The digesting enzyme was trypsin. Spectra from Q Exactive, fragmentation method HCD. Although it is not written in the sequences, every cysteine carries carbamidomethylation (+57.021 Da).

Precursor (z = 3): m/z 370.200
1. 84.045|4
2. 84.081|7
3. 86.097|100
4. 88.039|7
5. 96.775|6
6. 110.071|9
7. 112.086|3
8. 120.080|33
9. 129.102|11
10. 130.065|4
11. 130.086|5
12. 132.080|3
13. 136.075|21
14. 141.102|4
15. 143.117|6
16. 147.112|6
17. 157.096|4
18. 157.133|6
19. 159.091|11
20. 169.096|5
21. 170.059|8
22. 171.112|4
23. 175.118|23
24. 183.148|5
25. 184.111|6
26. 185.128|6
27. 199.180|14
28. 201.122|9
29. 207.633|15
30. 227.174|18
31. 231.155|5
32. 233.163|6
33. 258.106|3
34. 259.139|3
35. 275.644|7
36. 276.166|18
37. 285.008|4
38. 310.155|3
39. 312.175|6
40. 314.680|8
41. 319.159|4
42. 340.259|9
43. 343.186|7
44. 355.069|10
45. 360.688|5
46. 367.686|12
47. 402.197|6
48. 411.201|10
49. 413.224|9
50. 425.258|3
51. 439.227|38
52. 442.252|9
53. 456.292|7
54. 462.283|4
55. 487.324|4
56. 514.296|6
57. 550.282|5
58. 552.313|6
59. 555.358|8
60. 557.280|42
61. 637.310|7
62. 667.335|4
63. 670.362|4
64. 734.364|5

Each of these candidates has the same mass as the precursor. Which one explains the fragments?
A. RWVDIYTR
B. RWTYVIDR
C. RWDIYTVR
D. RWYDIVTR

Answer: A
Matched b and y ions stand at 9 for A, 2 for B, 4 for C and 5 for D.

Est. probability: 0.99
Fragment ions: Imm-L/I at 86.097; Imm-D at 88.039; Imm-R-NH3 at 112.086; Imm-Y at 136.075; Imm-W at 159.091; y1 at 175.118; y2-NH3 at 259.139; y2 at 276.166; b2 at 343.186; y3 at 439.227; b3 at 442.252; y4 at 552.313; b4 at 557.280; y5 at 667.335; b5 at 670.362